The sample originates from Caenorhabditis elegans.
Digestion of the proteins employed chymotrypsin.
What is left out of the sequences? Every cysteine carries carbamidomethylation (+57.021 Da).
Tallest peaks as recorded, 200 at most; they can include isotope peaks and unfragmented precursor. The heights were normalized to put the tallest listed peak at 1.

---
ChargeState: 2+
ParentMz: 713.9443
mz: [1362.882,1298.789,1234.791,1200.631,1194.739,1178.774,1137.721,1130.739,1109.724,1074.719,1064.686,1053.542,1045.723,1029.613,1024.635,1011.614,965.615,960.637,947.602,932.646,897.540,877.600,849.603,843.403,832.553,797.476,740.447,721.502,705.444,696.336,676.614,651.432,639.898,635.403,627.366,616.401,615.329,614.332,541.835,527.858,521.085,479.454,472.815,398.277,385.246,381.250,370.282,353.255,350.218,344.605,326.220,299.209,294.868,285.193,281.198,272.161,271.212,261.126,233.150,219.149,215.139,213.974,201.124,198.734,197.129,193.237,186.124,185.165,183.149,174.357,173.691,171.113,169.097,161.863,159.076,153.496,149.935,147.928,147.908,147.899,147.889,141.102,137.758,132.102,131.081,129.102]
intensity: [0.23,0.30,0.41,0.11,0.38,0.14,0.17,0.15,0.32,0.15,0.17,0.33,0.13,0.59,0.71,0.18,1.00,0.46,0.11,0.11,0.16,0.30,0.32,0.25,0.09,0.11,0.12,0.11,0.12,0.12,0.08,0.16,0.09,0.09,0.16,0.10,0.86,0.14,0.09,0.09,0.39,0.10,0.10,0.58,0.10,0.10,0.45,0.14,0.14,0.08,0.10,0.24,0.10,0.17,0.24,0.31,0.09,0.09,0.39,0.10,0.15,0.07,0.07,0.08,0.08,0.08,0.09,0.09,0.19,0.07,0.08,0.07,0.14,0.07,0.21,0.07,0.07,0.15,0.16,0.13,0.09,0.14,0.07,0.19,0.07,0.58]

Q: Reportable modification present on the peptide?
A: Yes, it carries oxidation on M9.

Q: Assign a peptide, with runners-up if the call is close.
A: KGLVPRIIM(ox)IGTL 99%

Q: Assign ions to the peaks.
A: 132.102 -> y1, 233.150 -> y2, 1029.613 -> y9, 1298.789 -> y12, 186.124 -> b2, 299.209 -> b3, 398.277 -> b4, 651.432 -> b6, 326.220 -> b6++, 877.600 -> b8, 1024.635 -> b9, 1137.721 -> b10, 1194.739 -> b11, 215.139 -> y2-H2O, 272.161 -> y3-H2O, 385.246 -> y4-H2O, 965.615 -> y9-CH4SO, 1064.686 -> y10-CH4SO, 1234.791 -> y12-CH4SO, 169.097 -> b2-NH3, 281.198 -> b3-H2O, 381.250 -> b4-NH3, 960.637 -> b9-CH4SO, 1130.739 -> b11-CH4SO, 271.212 -> a3, 370.282 -> a4, 849.603 -> a8, 1109.724 -> a10, 627.366 -> int. PRIIM(ox), 740.447 -> int. PRIIM(ox)I

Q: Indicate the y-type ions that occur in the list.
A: y1, y2, y9 and y12.

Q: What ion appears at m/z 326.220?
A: Ion b6++ is the peak at m/z 326.220: the first 6 residues (KGLVPR), charge 2+.